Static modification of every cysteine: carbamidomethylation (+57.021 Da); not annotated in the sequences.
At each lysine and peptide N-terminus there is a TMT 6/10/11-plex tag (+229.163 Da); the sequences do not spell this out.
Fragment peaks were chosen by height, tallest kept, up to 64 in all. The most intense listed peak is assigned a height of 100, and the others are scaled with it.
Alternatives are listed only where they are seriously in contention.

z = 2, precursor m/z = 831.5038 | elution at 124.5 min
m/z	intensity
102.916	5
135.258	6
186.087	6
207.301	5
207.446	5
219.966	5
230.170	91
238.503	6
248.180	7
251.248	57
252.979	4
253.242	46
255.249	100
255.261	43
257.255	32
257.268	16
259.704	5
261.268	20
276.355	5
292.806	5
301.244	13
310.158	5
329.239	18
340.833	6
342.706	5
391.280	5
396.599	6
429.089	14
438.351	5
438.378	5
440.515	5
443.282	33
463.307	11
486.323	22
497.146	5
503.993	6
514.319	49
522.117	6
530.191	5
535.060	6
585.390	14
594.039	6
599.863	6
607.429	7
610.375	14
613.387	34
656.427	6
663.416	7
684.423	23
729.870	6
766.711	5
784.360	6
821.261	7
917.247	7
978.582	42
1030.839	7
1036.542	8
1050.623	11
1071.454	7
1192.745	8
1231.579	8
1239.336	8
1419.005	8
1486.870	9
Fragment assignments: y2 463.307; y3 610.375; y7 978.582; b1 329.239; b2 443.282; b3 514.319; b4 613.387; b5 684.423; a1 301.244; a3 486.323; a4 585.390; a5 656.427; tag ion 230.170
Rank 1: VNAVAPGTIFSK [confident]
Mass error: +0.8 ppm | Matched intensity: 38% | Bond coverage: 7 of 11 | Neutral mass: 1660.993 Da | Residues whose order the peaks leave open: P6-I9, S11-K12

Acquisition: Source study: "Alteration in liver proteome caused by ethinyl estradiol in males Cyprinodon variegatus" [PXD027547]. Taxonomy: Cyprinodon variegatus. Recorded for this sample: run type: fraction series; material: liver; sex: male; TMT mix: 5 ethinyl estradiol 100 ng/L pools and 5 solvent control (DMSO) pools; time: 7 days exposure. Enzymatic digestion was performed using trypsin. Measured on LTQ Orbitrap Elite.